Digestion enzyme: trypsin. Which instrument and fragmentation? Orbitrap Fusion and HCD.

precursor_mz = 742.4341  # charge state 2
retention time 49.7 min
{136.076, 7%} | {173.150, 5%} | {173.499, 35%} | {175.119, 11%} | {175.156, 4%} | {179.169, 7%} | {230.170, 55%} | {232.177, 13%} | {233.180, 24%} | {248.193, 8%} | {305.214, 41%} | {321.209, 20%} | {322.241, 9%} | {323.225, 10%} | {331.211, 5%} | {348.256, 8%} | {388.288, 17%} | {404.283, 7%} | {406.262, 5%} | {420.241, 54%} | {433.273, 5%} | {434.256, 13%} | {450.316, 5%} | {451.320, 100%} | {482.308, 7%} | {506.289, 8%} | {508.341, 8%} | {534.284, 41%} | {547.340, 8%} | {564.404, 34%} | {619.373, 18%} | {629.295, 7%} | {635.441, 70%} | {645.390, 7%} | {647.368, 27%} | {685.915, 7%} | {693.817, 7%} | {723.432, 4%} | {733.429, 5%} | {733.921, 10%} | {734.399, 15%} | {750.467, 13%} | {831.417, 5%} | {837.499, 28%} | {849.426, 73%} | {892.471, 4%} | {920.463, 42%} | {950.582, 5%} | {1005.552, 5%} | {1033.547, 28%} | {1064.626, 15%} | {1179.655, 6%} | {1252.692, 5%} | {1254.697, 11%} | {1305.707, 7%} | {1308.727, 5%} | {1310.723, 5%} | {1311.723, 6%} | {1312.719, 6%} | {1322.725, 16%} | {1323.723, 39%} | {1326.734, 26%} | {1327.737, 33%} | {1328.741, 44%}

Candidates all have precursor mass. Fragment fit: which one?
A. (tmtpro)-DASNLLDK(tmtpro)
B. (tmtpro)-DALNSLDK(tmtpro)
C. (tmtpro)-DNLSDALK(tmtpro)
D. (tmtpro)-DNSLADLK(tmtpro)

C ((tmtpro)-DNLSDALK(tmtpro)). Matching b and y ions: 4 for A, 4 for B, 14 for C and 10 for D.

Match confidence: high, 99%
Assigned peaks: {"451.320": "y1", "564.404": "y2", "635.441": "y3", "750.467": "y4", "837.499": "y5", "950.582": "y6", "1064.626": "y7", "420.241": "b1", "534.284": "b2", "647.368": "b3", "734.399": "b4", "849.426": "b5", "920.463": "b6", "1033.547": "b7", "831.417": "b5-H2O", "506.289": "a2", "619.373": "a3", "892.471": "a6", "1005.552": "a7", "733.429": "parent-H2O(2+)", "733.921": "parent-NH3(2+)", "305.214": "intact tag"}